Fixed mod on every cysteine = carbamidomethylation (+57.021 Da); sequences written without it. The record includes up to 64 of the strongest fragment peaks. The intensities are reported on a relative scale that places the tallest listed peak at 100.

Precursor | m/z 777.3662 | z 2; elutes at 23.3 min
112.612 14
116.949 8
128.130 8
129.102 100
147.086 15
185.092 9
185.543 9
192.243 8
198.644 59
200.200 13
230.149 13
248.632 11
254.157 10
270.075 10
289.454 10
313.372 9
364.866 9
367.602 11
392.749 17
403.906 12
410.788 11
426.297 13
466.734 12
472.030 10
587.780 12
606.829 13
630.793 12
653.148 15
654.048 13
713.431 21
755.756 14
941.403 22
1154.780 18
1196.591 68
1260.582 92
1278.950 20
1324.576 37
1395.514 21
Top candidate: TKPSAQTIM(ox)EM(ox)ER
How sure: 0.60
Not ruled out: none found
Precursor neutral mass: 1552.718 Da
Peak annotations:
* 1260.582 = y11-64
* 1324.576 = y11
* 941.403 = y7
* 230.149 = b2

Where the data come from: Species of origin: Schistosoma mansoni. The sample: material: esophageal fragment of adult worm; time: adult, 45 days after mouse infection. Proteolysis was carried out with trypsin. MS/MS acquired on Q Exactive HF.